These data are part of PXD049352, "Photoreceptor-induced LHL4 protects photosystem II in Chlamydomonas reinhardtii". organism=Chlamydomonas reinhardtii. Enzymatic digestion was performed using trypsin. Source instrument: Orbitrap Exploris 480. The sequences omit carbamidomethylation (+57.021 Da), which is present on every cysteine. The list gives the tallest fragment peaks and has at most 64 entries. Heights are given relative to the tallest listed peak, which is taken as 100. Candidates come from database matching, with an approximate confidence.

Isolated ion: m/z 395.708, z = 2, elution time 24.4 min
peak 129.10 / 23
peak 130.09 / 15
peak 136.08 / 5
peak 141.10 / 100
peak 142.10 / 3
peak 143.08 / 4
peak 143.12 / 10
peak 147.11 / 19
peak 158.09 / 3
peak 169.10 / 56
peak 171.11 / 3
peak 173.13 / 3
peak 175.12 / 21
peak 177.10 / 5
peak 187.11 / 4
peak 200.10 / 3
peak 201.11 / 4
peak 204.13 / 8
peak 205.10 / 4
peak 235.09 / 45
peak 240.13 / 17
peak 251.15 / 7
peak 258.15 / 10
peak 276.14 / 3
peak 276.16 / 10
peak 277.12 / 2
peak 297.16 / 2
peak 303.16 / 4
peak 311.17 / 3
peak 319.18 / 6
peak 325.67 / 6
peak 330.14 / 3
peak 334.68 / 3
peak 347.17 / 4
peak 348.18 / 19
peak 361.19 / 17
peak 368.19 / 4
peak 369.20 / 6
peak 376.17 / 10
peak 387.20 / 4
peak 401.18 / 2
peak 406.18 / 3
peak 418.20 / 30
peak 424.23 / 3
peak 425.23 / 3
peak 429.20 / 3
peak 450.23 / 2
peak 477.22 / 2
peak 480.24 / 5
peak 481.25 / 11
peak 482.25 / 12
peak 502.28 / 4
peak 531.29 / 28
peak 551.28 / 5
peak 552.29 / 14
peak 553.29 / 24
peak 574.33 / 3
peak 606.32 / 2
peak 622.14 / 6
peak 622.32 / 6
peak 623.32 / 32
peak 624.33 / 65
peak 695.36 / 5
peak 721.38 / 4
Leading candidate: [+26.0157]-AAAAGFEK
Reliability: 85%
Could also be: another sequence or form 15%
PTMs: an acetaldehyde adduct on the N-terminus
Explained intensity: 38%
Cleavages seen: 6 of 7
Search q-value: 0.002
Fragment matches: [(129.10, "y1-H2O"), (130.09, "y1-NH3"), (141.10, "a2"), (147.11, "y1"), (169.10, "b2"), (200.10, "internal AAG"), (240.13, "b3"), (258.15, "y2-H2O"), (276.14, "internal AGF"), (276.16, "y2"), (311.17, "b4"), (347.17, "internal AAGF"), (368.19, "b5"), (387.20, "parent-NH3++"), (480.24, "y4"), (551.28, "y5"), (622.32, "y6")]